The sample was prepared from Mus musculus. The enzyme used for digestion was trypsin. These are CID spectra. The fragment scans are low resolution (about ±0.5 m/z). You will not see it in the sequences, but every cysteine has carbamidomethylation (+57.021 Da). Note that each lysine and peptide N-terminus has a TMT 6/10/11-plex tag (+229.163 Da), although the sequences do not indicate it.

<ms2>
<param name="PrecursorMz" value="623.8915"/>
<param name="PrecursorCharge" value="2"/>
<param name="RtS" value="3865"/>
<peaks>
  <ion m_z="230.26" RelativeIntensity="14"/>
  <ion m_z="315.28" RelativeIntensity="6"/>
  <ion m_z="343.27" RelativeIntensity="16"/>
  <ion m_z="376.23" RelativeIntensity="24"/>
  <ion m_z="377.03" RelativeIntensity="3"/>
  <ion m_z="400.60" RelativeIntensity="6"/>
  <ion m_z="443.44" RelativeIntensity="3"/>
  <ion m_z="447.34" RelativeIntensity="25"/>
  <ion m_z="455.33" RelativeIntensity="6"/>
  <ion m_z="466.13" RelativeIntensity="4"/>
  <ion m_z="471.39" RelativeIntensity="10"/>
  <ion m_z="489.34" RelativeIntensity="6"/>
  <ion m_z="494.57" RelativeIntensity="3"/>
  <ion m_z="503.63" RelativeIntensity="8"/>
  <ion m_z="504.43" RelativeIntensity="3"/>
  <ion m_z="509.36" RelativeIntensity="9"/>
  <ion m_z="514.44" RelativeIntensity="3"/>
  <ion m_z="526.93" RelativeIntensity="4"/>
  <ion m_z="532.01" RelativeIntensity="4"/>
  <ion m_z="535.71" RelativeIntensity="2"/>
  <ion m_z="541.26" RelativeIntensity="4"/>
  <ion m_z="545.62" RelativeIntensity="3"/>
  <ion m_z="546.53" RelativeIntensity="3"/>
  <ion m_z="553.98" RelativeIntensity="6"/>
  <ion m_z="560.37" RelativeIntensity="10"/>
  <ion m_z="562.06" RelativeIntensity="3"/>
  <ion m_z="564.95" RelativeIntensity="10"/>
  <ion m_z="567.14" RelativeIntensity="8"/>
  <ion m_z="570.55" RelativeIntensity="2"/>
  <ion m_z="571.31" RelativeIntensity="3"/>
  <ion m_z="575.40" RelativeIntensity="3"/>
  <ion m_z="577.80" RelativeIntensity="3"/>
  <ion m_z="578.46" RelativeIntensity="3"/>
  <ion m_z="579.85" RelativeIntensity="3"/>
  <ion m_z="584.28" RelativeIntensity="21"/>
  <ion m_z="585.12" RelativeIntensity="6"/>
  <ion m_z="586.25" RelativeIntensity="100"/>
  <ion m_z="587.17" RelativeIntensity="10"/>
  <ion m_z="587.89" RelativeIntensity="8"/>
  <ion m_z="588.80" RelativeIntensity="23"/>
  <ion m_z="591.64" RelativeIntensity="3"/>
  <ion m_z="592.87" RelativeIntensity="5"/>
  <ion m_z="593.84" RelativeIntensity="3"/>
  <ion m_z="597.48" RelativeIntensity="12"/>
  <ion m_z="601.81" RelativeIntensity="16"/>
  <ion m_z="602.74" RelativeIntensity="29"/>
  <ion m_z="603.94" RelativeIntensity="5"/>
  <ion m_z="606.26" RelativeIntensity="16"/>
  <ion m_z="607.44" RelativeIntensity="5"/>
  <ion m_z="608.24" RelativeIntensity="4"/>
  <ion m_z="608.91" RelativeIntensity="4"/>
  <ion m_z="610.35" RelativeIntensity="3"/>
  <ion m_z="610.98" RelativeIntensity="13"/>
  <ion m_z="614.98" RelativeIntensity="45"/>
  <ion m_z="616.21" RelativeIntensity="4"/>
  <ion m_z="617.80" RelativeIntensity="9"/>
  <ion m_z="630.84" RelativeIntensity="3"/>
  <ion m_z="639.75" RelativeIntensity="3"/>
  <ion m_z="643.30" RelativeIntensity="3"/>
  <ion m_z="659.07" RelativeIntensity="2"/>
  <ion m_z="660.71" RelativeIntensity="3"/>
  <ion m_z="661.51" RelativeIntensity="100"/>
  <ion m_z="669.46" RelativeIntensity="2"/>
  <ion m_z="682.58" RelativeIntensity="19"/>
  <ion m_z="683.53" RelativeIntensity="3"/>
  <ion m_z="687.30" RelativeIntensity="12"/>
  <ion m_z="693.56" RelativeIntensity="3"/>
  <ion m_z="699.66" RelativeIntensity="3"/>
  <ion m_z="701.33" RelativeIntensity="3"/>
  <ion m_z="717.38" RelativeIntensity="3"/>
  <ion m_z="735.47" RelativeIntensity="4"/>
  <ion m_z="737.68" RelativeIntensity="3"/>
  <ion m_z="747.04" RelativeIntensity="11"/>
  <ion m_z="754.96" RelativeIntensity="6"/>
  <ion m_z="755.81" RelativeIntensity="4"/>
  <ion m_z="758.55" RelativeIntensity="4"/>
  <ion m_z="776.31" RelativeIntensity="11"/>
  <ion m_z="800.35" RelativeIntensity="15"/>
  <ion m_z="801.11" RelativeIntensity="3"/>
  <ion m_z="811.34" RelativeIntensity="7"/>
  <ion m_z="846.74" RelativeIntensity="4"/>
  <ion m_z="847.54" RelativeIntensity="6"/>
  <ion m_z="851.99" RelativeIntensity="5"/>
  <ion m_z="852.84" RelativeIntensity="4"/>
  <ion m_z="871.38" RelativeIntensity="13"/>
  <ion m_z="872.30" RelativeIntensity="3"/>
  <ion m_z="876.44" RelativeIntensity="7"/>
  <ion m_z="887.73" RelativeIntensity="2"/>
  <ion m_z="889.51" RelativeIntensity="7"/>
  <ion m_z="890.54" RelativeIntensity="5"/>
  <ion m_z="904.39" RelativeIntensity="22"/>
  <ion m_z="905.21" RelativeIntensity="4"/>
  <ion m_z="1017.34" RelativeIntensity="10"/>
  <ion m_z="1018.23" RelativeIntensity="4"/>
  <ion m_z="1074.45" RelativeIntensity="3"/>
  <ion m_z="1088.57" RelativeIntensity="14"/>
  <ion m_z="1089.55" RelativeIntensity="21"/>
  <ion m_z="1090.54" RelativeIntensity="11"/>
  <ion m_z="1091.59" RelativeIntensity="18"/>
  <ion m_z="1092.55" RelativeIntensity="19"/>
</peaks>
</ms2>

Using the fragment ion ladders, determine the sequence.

The uncharged mass of the precursor at m/z 623.8915 (2+) is 1245.768 Da.

y-ion ladder, read starting at the C-terminus, from H2O plus a proton (19.018):
y1 376.23: +357.21 = K(+229.16)
y2 447.34: +71.11 = A
y3 560.37: +113.03 = L/I
y4 661.51: +101.14 = T
y5 776.31: +114.80 = D
y6 904.39: +128.08 = Q
MH+ exceeds the last y ion by 342.39, corresponding to L/I with the terminal +229.16

b ions in order from the N-terminus, measured from a proton (1.007):
b1 343.27: +342.26 = L/I with the terminal +229.16
b2 471.39: +128.12 = Q
b3 586.25: +114.86 = D
b4 687.30: +101.05 = T
b5 800.35: +113.05 = L/I
b6 871.38: +71.03 = A
Remaining mass between the last b ion and MH+ - H2O: 357.39 = K(+229.16)

The match is the peptide LQDTIAK. Its calculated mass is 1245.770 Da. Note that the steps do not separate L from I.

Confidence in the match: 99%
Identified fragments:
376.23,y1 +K
447.34,y2 +A
560.37,y3 +I
661.51,y4 +T
776.31,y5 +D
904.39,y6 +Q
343.27,b1 +L
471.39,b2 +Q
586.25,b3 +D
687.30,b4 +T
800.35,b5 +I
871.38,b6 +A
643.30,y4-H2O
315.28,a1
614.98,p-H2O++
587.17,b3 M+1
872.30,b6 M+1
905.21,y6 M+1